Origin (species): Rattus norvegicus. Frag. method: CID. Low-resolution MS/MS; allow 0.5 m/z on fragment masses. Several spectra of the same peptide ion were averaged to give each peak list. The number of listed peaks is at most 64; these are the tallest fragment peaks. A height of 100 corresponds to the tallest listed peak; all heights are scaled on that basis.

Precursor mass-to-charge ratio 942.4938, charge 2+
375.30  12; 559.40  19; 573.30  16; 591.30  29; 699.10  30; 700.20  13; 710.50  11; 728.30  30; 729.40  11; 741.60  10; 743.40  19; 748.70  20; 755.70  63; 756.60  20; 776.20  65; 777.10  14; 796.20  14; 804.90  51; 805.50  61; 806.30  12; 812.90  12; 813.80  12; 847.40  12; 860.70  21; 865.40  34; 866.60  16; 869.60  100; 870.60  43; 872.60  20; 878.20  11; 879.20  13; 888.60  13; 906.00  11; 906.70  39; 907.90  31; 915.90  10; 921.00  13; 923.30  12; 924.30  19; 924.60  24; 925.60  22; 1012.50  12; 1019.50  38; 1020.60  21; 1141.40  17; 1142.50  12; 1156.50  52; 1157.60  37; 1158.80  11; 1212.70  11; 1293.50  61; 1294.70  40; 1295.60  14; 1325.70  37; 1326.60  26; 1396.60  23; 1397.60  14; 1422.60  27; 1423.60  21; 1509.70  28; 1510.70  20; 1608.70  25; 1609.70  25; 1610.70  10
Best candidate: FWKEHHFEAIALVEK
Reliability: confident, 99%
Modified residues: none
Molecular formula: C91H130N22O22
Calculated monoisotopic mass: 1882.9730 Da
Bond coverage: 11 of 14
Fragment matches:
375.30  12 <y3>; 559.40  19 <y5>; 573.30  16 <b4-H2O>; 591.30  29 <b4>; 699.10  30 <unassigned>; 700.20  13 <unassigned>; 710.50  11 <unassigned>; 728.30  30 <b5>; 729.40  11 <b5 iso1>; 741.60  10 <unassigned>; 743.40  19 <y7>; 748.70  20 <unassigned>; 755.70  63 <b12^2+>; 756.60  20 <unassigned>; 776.20  65 <y13^2+>; 777.10  14 <unassigned>; 796.20  14 <unassigned>; 804.90  51 <b13^2+>; 805.50  61 <unassigned>; 806.30  12 <unassigned>; 812.90  12 <unassigned>; 813.80  12 <unassigned>; 847.40  12 <b6-H2O>; 860.70  21 <unassigned>; 865.40  34 <b6>; 866.60  16 <b6 iso1>; 869.60  100 <unassigned>; 870.60  43 <unassigned>; 872.60  20 <y8>; 878.20  11 <unassigned>; 879.20  13 <unassigned>; 888.60  13 <unassigned>; 906.00  11 <unassigned>; 906.70  39 <unassigned>; 907.90  31 <unassigned>; 915.90  10 <unassigned>; 921.00  13 <unassigned>; 923.30  12 <unassigned>; 924.30  19 <unassigned>; 924.60  24 <unassigned>; 925.60  22 <unassigned>; 1012.50  12 <b7>; 1019.50  38 <y9>; 1020.60  21 <y9 iso1>; 1141.40  17 <b8>; 1142.50  12 <b8 iso1>; 1156.50  52 <y10>; 1157.60  37 <y10 iso1>; 1158.80  11 <unassigned>; 1212.70  11 <unassigned>; 1293.50  61 <y11>; 1294.70  40 <y11 iso1>; 1295.60  14 <unassigned>; 1325.70  37 <b10>; 1326.60  26 <b10 iso1>; 1396.60  23 <b11>; 1397.60  14 <b11 iso1>; 1422.60  27 <y12>; 1423.60  21 <y12 iso1>; 1509.70  28 <b12>; 1510.70  20 <b12 iso1>; 1608.70  25 <b13>; 1609.70  25 <b13 iso1>; 1610.70  10 <unassigned>